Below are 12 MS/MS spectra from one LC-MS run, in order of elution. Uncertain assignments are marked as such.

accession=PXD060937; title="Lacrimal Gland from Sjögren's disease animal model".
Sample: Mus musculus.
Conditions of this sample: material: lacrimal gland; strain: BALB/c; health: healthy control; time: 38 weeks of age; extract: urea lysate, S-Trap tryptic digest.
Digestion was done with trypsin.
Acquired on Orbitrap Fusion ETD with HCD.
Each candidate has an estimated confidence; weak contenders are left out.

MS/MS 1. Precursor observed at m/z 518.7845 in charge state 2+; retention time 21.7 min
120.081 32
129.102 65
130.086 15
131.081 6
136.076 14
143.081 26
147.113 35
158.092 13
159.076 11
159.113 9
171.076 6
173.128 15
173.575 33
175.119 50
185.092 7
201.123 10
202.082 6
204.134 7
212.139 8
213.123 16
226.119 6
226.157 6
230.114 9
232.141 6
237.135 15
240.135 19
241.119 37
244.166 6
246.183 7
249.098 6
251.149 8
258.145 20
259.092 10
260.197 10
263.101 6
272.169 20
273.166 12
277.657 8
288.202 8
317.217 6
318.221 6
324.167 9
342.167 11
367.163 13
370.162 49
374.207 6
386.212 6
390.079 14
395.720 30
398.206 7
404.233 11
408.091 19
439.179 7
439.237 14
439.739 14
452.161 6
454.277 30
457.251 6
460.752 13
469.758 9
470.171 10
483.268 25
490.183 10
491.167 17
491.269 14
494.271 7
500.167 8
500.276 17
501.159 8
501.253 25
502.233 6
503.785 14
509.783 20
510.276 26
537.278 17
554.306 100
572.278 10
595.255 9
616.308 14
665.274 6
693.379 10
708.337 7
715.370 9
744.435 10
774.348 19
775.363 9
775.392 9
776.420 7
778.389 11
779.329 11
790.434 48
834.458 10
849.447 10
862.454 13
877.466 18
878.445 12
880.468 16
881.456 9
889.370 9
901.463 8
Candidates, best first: {"AASPRPPQGR": 0.99}
Modified residues: none
Elemental formula: C43H73N17O13
Monoisotopic mass: 1035.5574 Da
Error: -2.8 ppm
Backbone bonds with an ion: 6 of 9
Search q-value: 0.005
Protein match: Dolichol-phosphate mannosyltransferase subunit 1 (Dpm1, O70152)
Matched peaks:
175.119: y1
232.141: y2
457.251: y4
554.306: y5
277.657: y5++
404.233: y7++
143.081: b2
230.114: b3
483.268: b5
862.454: b9
158.092: y1-NH3
537.278: y5-NH3
693.379: y6-NH3
790.434: y7-NH3
395.720: y7-NH3++
877.466: y8-NH3
439.237: y8-NH3++
834.458: a9
509.783: p-H2O++
510.276: p-NH3++
439.739: y8-NH3++ M+1

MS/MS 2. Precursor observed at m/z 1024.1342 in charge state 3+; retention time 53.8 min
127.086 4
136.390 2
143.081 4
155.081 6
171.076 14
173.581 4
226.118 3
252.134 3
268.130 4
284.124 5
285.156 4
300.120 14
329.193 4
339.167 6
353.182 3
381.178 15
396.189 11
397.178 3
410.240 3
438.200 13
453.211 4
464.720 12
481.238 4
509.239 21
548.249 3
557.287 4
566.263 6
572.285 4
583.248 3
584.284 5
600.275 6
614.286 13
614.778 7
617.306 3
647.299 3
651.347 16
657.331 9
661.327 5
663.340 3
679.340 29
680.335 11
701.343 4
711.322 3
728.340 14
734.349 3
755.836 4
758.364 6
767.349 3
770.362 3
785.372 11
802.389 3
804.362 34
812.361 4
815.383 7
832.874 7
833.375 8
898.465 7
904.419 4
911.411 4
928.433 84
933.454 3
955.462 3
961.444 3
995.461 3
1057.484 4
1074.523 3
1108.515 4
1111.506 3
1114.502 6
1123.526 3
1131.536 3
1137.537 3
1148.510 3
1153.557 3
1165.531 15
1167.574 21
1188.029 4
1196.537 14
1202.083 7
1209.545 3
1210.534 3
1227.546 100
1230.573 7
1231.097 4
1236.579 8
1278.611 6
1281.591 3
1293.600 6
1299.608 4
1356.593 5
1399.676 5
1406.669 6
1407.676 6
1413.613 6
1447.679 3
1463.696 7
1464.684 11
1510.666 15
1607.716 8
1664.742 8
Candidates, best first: {"GLP(+15.99)GPP(+15.99)GAP(+15.99)GPQGFQGPPGEP(+15.99)GEP(+15.99)GGSGPMGPR": 0.65}
Matched peaks:
329.193: y3
557.287: y5
701.343: y7
758.364: y8
815.383: y9
928.433: y10
464.720: y10++
1057.484: y11
1114.502: y12
1227.546: y13
1356.593: y14
1413.613: y15
1510.666: y16
755.836: y16++
1607.716: y17
804.362: y17++
1664.742: y18
832.874: y18++
1111.506: y23++
1196.537: y25++
679.340: b8
1074.523: b12
1131.536: b13
1278.611: b14
1406.669: b15
1463.696: b16
911.411: y10-NH3
1209.545: y13-H2O
1188.029: y25-NH3++
661.327: b8-H2O
651.347: a8
127.086: internal-GP-CO
143.081: internal-P(+15.99)G-CO
155.081: internal-GP
171.076: internal-P(+15.99)G
226.118: internal-PQ
252.134: internal-GPP
268.130: internal-P(+15.99)GP
284.124: internal-PGE
300.120: internal-GEP(+15.99)
339.167: internal-PP(+15.99)GA
381.178: internal-P(+15.99)GPP(+15.99)
396.189: internal-P(+15.99)GPQ
438.200: internal-P(+15.99)GPP(+15.99)G
453.211: internal-P(+15.99)GPQG
509.239: internal-P(+15.99)GPP(+15.99)GA
600.275: internal-P(+15.99)GPQGF
833.375: y18++ M+1
1407.676: b15 M+1

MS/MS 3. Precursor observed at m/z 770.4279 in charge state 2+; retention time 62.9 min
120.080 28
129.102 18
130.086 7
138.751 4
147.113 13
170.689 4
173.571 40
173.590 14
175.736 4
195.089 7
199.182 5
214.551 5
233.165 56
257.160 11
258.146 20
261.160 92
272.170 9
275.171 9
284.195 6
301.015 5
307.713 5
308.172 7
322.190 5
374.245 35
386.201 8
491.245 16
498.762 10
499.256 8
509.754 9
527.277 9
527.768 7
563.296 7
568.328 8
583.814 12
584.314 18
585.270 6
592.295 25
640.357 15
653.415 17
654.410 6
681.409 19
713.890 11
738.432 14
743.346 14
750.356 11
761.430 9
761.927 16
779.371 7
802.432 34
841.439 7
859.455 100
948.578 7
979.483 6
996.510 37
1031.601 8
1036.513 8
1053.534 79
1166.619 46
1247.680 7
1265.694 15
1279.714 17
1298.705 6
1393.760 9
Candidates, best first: {"LFILGHGPLTSEQK": 0.99}
Modified residues: none
Elemental formula: C71H114N18O20
Monoisotopic mass: 1538.8457 Da
Error: -2.9 ppm
Backbone bonds with an ion: 11 of 13
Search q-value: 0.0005
Protein match: Odorant-binding protein 1a (Obp1a, Q9D3H2)
Matched peaks:
147.113: y1
275.171: y2
491.245: y4
592.295: y5
802.432: y7
859.455: y8
996.510: y9
498.762: y9++
1053.534: y10
527.277: y10++
1166.619: y11
583.814: y11++
1279.714: y12
640.357: y12++
713.890: y13++
261.160: b2
374.245: b3
681.409: b6
738.432: b7
948.578: b9
1265.694: b12
1393.760: b13
129.102: y1-H2O
130.086: y1-NH3
257.160: y2-H2O
258.146: y2-NH3
386.201: y3-H2O
841.439: y8-H2O
979.483: y9-NH3
1036.513: y10-NH3
1031.601: b10-H2O
1247.680: b12-H2O
233.165: a2
653.415: a6
761.430: p-H2O++
761.927: p-NH3++
195.089: internal-GH
308.172: internal-LGH
120.080: imm F

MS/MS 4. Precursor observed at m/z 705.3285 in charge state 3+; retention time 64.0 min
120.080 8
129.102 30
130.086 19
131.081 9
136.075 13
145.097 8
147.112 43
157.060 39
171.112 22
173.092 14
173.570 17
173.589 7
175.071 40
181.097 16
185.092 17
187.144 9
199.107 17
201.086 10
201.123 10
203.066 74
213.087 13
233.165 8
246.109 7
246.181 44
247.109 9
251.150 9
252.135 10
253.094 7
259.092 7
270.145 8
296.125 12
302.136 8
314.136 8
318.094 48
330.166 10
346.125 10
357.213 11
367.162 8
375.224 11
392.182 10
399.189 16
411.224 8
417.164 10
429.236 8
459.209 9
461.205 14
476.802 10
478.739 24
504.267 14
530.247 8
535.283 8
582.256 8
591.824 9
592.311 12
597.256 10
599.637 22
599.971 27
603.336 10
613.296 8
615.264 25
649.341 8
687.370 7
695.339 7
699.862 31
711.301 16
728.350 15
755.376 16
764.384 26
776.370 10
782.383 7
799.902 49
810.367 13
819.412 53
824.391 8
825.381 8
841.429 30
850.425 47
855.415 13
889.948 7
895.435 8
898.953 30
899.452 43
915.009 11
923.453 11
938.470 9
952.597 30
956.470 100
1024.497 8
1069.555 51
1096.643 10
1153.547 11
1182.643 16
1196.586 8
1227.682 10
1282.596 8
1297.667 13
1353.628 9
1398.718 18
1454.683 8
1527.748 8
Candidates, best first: {"SDDPTAETDIIHDTVEEVK": 0.99}
Modified residues: none
Elemental formula: C88H140N22O38
Monoisotopic mass: 2112.9699 Da
Error: -2.9 ppm
Backbone bonds with an ion: 16 of 18
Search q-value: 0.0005
Protein match: Lactoperoxidase (Lpo, Q5SW46)
Matched peaks:
147.112: y1
246.181: y2
375.224: y3
504.267: y4
603.336: y5
819.412: y7
956.470: y8
478.739: y8++
1069.555: y9
535.283: y9++
1182.643: y10
591.824: y10++
1297.667: y11
649.341: y11++
1398.718: y12
699.862: y12++
1527.748: y13
764.384: y13++
799.902: y14++
850.425: y15++
898.953: y16++
599.637: y16+++
203.066: b2
318.094: b3
129.102: y1-H2O
130.086: y1-NH3
357.213: y3-H2O
938.470: y8-H2O
755.376: y13-H2O++
889.948: y16-H2O++
175.071: a2
145.097: internal-TA-CO
171.112: internal-PT-CO
173.092: internal-TA
181.097: internal-PT-H2O
185.092: internal-DP-CO
199.107: internal-PT
201.086: internal-AE
201.123: internal-TV
213.087: internal-DP
251.150: internal-IH
252.135: internal-PTA-H2O
253.094: internal-HD
259.092: internal-EE
270.145: internal-PTA
296.125: internal-DPT-H2O
302.136: internal-TAE
314.136: internal-DPT
330.166: internal-TDI
346.125: internal-ETD
399.189: internal-PTAE
417.164: internal-AETD
459.209: internal-ETDI
615.264: internal-PTAETD
599.971: y16+++ M+1
899.452: y16++ M+1

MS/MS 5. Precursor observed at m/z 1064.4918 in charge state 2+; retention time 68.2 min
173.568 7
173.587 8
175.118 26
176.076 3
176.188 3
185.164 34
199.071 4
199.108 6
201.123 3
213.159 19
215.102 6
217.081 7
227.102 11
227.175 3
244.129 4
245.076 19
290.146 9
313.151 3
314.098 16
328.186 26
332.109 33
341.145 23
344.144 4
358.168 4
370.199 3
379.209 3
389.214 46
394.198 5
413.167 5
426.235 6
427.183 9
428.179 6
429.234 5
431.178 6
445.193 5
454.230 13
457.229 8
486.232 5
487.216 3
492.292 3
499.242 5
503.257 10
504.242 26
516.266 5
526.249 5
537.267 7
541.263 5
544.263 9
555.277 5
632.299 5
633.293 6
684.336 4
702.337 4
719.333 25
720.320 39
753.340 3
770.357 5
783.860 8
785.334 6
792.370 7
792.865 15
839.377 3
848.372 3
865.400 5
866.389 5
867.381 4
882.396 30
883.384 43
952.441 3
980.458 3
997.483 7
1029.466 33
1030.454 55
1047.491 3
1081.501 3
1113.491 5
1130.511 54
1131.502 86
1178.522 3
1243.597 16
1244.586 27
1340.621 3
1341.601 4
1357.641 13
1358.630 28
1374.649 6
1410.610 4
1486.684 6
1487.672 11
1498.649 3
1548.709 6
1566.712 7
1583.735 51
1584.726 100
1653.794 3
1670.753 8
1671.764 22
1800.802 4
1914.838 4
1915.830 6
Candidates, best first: {"LVDESPENLTFYSEN(+0.98)VDR": 0.99}
Modified residues: deamidation on N15
Elemental formula: C92H138N22O36
Monoisotopic mass: 2126.9644 Da
Error: +2.2 ppm
Backbone bonds with an ion: 16 of 17
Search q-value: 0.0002
Protein match: Odorant-binding protein 1a (Obp1a, Q9D3H2)
Matched peaks:
175.118: y1
290.146: y2
389.214: y3
504.242: y4
633.293: y5
720.320: y6
883.384: y7
1030.454: y8
1131.502: y9
1244.586: y10
1358.630: y11
1487.672: y12
1584.726: y13
792.865: y13++
1671.764: y14
1800.802: y15
1915.830: y16
213.159: b2
328.186: b3
457.229: b4
544.263: b5
770.357: b7
997.483: b9
486.232: y4-H2O
487.216: y4-NH3
1113.491: y9-H2O
1340.621: y11-H2O
1341.601: y11-NH3
1566.712: y13-H2O
783.860: y13-H2O++
526.249: b5-H2O
866.389: b8-H2O
867.381: b8-NH3
980.458: b9-NH3
1081.501: b10-NH3
185.164: a2
429.234: a4
516.266: a5
199.071: internal-ES-H2O
199.108: internal-PE-CO
215.102: internal-VD
217.081: internal-ES
227.102: internal-PE
245.076: internal-DE
314.098: internal-DES-H2O
332.109: internal-DES
341.145: internal-PEN
344.144: internal-VDE
428.179: internal-SPEN
431.178: internal-VDES
454.230: internal-PENL
555.277: internal-PENLT

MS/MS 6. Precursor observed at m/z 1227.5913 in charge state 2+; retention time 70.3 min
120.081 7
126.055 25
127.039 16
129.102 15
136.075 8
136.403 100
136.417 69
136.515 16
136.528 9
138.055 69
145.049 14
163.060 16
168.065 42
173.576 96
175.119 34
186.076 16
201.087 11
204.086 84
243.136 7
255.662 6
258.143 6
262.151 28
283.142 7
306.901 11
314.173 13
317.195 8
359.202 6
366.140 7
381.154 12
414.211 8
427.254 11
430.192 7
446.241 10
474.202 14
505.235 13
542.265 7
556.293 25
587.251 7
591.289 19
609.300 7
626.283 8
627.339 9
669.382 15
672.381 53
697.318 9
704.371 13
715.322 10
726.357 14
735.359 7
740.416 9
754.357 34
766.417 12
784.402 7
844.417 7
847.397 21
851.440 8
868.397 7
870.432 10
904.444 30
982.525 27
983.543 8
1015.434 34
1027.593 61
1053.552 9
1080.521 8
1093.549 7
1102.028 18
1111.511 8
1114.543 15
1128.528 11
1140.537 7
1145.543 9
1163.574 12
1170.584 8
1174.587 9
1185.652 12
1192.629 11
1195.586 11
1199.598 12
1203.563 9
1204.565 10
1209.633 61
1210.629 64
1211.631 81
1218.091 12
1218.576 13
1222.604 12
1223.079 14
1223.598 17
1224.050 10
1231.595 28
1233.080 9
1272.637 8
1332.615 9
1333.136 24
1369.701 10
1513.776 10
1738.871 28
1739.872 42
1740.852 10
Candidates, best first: {"EGVTEAGAPQGSSAPPLPC(+45.99)VLSPSR picked at isotope +1": 0.85}
Modified residues: methylthio (MMTS) blocking on C19
Elemental formula: C103H169N29O36S2
Monoisotopic mass: 2452.1726 Da
Backbone bonds with an ion: 9 of 24
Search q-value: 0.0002
Protein match: Arfaptin-1 (Arfip1, G5E8V9)
Matched peaks:
175.119: y1
262.151: y2
359.202: y3
446.241: y4
904.444: y8
1211.631: y11
1369.701: y13
1513.776: y15
1738.871: y17
715.322: b8
626.283: b7-H2O
697.318: b8-H2O
258.143: a3
1218.091: p-H2O++
1218.576: p-NH3++
1739.872: y17 M+1

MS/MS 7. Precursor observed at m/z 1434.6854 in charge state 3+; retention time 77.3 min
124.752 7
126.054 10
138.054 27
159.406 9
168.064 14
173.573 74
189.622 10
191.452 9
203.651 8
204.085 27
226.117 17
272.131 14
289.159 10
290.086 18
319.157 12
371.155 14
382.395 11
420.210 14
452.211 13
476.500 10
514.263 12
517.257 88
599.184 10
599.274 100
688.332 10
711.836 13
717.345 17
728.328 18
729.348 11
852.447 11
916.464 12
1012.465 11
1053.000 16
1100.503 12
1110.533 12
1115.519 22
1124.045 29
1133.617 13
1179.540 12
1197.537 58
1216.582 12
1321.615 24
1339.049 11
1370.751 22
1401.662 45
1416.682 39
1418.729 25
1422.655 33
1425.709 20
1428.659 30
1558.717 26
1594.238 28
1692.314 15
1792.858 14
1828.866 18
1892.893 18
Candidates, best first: {"RDLESLRDYVQSQLQGSEAAPETVEPSEAPVMAAEPTGDK picked at isotope +1": 0.90}
Modified residues: none
Elemental formula: C181H290N50O69S
Monoisotopic mass: 4300.0441 Da
Backbone bonds with an ion: 13 of 39
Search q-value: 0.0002
Protein match: Thioredoxin domain-containing protein 5 (Txndc5, Q91W90)
Matched peaks:
319.157: y3
420.210: y4
517.257: y5
717.345: y7
1115.519: y11
1828.866: y18
272.131: b2
514.263: b4
852.447: b14++
916.464: b15++
1053.000: b18++
1124.045: b20++
1401.662: b25++
1792.858: b33++
1892.893: b35++
1428.659: p-NH3+++
371.155: internal-PTGD

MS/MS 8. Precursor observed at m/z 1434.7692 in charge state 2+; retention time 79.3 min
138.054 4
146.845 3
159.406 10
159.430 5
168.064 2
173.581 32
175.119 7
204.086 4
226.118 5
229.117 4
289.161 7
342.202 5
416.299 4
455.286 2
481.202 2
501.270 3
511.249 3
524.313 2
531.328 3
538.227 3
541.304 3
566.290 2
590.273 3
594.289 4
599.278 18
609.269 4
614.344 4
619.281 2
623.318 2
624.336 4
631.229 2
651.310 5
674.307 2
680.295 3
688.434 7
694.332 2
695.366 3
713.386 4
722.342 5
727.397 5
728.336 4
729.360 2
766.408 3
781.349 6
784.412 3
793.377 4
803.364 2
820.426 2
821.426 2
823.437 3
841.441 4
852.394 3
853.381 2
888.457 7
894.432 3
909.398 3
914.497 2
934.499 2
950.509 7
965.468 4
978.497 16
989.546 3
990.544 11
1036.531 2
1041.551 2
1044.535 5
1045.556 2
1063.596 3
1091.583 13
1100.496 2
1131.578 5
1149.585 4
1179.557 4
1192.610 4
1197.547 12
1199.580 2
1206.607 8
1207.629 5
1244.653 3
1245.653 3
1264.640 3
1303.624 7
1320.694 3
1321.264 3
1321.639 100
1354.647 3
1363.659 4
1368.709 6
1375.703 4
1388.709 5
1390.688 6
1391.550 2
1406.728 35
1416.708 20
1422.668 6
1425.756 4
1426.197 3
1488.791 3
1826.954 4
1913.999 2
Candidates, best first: {"EVILSGGAINSPQLLMLSGVGNADDLRK picked at isotope +1": 0.85}
Modified residues: none
Elemental formula: C123H211N35O41S
Monoisotopic mass: 2866.5222 Da
Backbone bonds with an ion: 14 of 27
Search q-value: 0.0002
Protein match: Choline dehydrogenase, mitochondrial (Chdh, Q8BJ64)
Matched peaks:
416.299: y3
531.328: y4
888.457: y8
1044.535: y10
1131.578: y11
1244.653: y12
1375.703: y13
1488.791: y14
1826.954: y17
1913.999: y18
229.117: b2
342.202: b3
455.286: b4
727.397: b8
1041.551: b11
524.313: b5-H2O
1425.756: p-NH3++
1245.653: y12 M+1

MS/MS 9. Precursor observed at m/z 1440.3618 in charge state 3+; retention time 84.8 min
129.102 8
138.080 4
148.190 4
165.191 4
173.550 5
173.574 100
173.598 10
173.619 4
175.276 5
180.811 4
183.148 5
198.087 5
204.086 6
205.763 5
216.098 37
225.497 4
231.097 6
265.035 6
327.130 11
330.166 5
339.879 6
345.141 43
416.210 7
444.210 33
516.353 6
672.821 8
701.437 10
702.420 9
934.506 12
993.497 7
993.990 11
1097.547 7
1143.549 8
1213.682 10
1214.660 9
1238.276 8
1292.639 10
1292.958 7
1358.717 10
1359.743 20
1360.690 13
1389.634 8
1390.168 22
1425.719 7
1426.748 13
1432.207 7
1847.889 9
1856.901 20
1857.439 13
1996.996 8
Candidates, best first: {"NTEVYPILSSALHDPQYFEQPDSFNPDHFLDAN(+0.98)GALKK": 0.90}
Modified residues: deamidation on N33
Elemental formula: C196H284N48O63
Monoisotopic mass: 4318.0495 Da
Error: +3.3 ppm
Backbone bonds with an ion: 11 of 37
Matched peaks:
516.353: y5
702.420: y7
1214.660: y11
1426.748: y13
993.990: y18++
1856.901: y33++
216.098: b2
345.141: b3
444.210: b4
1425.719: b13
1390.168: b24++
129.102: y1-H2O
1847.889: y33-H2O++
198.087: b2-H2O
327.130: b3-H2O
330.166: internal-TEV

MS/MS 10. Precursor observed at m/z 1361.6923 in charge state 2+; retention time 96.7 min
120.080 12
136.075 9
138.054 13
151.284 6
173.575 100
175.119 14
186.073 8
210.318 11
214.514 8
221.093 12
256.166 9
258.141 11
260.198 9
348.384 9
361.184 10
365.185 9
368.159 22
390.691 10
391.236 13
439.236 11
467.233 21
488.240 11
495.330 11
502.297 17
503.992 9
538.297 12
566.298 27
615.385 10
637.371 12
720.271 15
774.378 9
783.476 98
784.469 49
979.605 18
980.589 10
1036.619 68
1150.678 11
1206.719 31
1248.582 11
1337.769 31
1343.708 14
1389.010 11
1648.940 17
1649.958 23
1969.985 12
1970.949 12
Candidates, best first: {"VVGYFVSGC(+45.99)DPTIMGIGPVPAINGALK picked at isotope +1": 0.90}
Modified residues: methylthio (MMTS) blocking on C9
Elemental formula: C123H197N29O34S3
Monoisotopic mass: 2720.3740 Da
Backbone bonds with an ion: 12 of 26
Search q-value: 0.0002
Protein match: 3-ketoacyl-CoA thiolase, mitochondrial (Acaa2, Q8BWT1)
Matched peaks:
260.198: y2
502.297: y5
615.385: y6
783.476: y8
979.605: y10
1036.619: y11
1206.719: y13
1337.769: y14
1648.940: y17
1969.985: y20
256.166: b3
566.298: b5
221.093: internal-GY
368.159: internal-GYF
467.233: internal-VGYF
120.080: imm F
136.075: imm Y

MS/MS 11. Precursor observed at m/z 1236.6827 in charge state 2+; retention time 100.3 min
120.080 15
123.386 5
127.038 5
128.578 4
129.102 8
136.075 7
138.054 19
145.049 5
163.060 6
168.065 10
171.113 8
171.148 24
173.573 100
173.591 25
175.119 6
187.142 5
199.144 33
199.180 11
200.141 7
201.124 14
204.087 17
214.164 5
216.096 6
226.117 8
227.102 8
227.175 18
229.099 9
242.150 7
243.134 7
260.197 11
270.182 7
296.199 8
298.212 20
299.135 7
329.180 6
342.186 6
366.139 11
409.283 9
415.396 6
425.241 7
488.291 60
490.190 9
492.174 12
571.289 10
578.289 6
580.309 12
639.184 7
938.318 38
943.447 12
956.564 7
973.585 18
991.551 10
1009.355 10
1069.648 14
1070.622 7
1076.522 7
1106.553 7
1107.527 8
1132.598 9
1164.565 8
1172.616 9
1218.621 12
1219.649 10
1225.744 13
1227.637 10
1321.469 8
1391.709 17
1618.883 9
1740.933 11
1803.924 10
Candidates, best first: {"LLLQSLGDSTM(+15.99)AGVLNQLLPMIK picked at isotope +1": 0.90}
Modified residues: oxidation on M11
Elemental formula: C109H191N27O33S2
Monoisotopic mass: 2470.3539 Da
Backbone bonds with an ion: 7 of 22
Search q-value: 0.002
Protein match: Sec1 family domain-containing protein 2 (Scfd2, Q8BTY8)
Matched peaks:
260.197: y2
488.291: y4
956.564: y8
1069.648: y9
1225.744: y11
1803.924: y17
227.175: b2
129.102: y1-H2O
199.180: a2

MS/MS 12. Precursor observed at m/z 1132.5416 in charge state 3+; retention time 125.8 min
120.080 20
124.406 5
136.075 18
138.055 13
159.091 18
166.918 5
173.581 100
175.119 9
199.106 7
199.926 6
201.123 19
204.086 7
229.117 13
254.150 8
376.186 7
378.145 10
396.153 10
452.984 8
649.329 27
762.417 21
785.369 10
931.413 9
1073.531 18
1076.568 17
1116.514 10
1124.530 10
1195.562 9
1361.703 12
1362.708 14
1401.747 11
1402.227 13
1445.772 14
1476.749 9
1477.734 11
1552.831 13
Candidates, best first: {"DLFYNGLYYTPTGN(+0.98)IWDGDLSNLLSNMGLK": 0.60, "DLFYN(+0.98)GLYYTPTGNIWDGDLSNLLSNMGLK": 0.30}
Protein match: Alpha-2-macroglobulin-like protein 1 (A2ml1, Q3UU35)
Matched peaks for the leading candidate:
649.329: y6
762.417: y7
1076.568: y10
1361.703: y13
1476.749: y14
1073.531: y20++
229.117: b2
376.186: b3
201.123: a2
120.080: imm F
136.075: imm Y
159.091: imm W
1362.708: y13 M+1